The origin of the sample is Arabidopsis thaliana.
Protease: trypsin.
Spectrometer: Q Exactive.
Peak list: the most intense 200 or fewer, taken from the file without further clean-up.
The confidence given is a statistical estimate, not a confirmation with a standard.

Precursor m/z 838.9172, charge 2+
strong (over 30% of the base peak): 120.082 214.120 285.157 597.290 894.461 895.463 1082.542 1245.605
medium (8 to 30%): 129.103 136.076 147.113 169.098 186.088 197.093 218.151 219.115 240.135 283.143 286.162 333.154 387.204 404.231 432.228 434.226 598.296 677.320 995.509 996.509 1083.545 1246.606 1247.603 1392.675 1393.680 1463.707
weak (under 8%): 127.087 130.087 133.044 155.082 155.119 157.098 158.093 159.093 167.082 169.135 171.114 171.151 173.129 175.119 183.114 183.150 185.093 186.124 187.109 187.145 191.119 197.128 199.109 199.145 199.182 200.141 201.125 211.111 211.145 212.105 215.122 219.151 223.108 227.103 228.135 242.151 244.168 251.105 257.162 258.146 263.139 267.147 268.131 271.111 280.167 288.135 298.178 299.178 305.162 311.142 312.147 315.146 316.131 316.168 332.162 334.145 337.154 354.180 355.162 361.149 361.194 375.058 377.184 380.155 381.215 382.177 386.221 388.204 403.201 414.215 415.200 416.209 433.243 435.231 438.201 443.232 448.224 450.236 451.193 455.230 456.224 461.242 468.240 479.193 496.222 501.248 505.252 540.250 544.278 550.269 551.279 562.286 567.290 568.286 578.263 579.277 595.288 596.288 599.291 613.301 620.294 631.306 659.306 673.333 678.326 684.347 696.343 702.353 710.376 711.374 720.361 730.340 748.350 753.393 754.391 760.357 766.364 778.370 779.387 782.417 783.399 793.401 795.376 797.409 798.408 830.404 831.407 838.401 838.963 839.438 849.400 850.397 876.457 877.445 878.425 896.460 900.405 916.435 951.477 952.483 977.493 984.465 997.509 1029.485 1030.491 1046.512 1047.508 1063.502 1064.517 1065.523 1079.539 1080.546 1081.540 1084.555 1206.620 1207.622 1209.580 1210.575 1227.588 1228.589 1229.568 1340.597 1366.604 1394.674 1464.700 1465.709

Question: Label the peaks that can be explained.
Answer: Imm-F = 120.082, y1-H2O = 129.103, y1-NH3 = 130.087, Imm-Y = 136.076, y1 = 147.113, int(PS-CO) = 157.098, int(NA-CO) = 158.093, int(PS-H2O) = 167.082, int(TP-CO) = 171.114, int(PS) = 185.093, int(NA) = 186.088, a2 = 186.124, int(AF-CO) = 191.119, b2-NH3 = 197.093, int(TP) = 199.109, y2-H2O = 200.141, y2-NH3 = 201.125, b2 = 214.120, b2 isotope = 215.122, y2 = 218.151, int(AF) = 219.115, int(YS-CO) = 223.108, int(YS) = 251.105, a3 = 257.162, b3-H2O = 267.147, b3-NH3 = 268.131, int(PSI-H2O) = 280.167, int(FY-CO) = 283.143, b3 = 285.157, b3 isotope = 286.162, int(PSI) = 298.178, int(PSI) isotope = 299.178, int(FY) = 311.142, int(FY) isotope = 312.147, int(AFY) = 382.177, a4 = 404.231, b4-H2O = 414.215, b4-NH3 = 415.200, b4 = 432.228, y4 = 434.226, y4 isotope = 435.231, int(PSIY) = 461.242, int(NAFY) = 496.222, int(PSIYT) = 562.286, b5-NH3 = 578.263, y5-H2O = 579.277, b5 = 595.288, b5 isotope = 596.288, y5 = 597.290, y5 isotope = 598.296, int(PSIYTD) = 677.320, int(PSIYTD) isotope = 678.326, y6 = 710.376, y6 isotope = 711.374, y7 = 797.409, y7 isotope = 798.408, p-NH3++ = 830.404, y8-H2O = 876.457, y8 = 894.461, y8 isotope = 895.463, y8 2nd isotope = 896.460, y9-H2O = 977.493, y9 = 995.509, y9 isotope = 996.509, y9 2nd isotope = 997.509, b10 = 1080.546, b10 isotope = 1081.540, y10 = 1082.542, y10 isotope = 1083.545, y10 2nd isotope = 1084.555, y11-H2O = 1227.588, y11-H2O isotope = 1228.589, y11 = 1245.605, y11 isotope = 1246.606, y11 2nd isotope = 1247.603, y12 = 1392.675, y12 isotope = 1393.680, y12 2nd isotope = 1394.674, y13 = 1463.707, y13 isotope = 1464.700, y13 2nd isotope = 1465.709

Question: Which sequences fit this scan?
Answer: VNAFYSTPSIYTDAK
Probability correct: 99%
Also possible: none

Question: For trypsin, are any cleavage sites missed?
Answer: None.

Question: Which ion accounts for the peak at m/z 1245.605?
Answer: m/z 1245.605 is identified as y11, representing the last 11 residues (YSTPSIYTDAK), charge 1+.

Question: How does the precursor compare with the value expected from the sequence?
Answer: The calculated value is m/z 838.9120, and the resulting error is +6.3 ppm.

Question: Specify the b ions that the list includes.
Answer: b2, b3, b4, b5 and b10.